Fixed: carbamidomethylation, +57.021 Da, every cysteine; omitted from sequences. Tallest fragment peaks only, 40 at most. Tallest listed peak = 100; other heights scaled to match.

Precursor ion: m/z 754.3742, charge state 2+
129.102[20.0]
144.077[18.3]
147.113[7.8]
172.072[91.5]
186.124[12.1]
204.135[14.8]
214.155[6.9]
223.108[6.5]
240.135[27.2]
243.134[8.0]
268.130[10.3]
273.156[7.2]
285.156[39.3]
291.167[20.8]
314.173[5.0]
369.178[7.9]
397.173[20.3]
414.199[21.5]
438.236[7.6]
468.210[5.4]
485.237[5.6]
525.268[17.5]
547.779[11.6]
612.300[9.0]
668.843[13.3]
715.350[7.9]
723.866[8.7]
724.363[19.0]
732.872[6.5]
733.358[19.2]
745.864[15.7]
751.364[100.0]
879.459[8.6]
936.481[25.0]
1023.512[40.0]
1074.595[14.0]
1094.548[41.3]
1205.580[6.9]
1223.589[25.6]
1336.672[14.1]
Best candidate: [+43.0058]-QLEASGKPESFSGK (moderate)
Neutral mass: 1506.734 Da
Explained peaks: y1 at 147.113, y2 at 204.135, y3 at 291.167, y4 at 438.236, y5 at 525.268, y7 at 751.364, y8 at 879.459, y9 at 936.481, y10 at 1023.512, y11 at 1094.548, y11(2+) at 547.779, y12 at 1223.589, y12(2+) at 612.300, y13 at 1336.672, y13(2+) at 668.843, b1 at 172.072, b2 at 285.156, b3 at 414.199, b4 at 485.237, y1-H2O at 129.102, y2-H2O at 186.124, y3-H2O at 273.156, y7-H2O at 733.358, y12-H2O at 1205.580, b2-NH3 at 268.130, b3-NH3 at 397.173, b4-NH3 at 468.210, a1 at 144.077, parent-NH3(2+) at 745.864, int LE at 243.134, int LEA at 314.173

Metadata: The specimen is from Arabidopsis thaliana. The sample: material: whole seedlings; time: 11 days old. The proteins underwent trypsin digestion. Spectra from Orbitrap Fusion Lumos, fragmentation method HCD.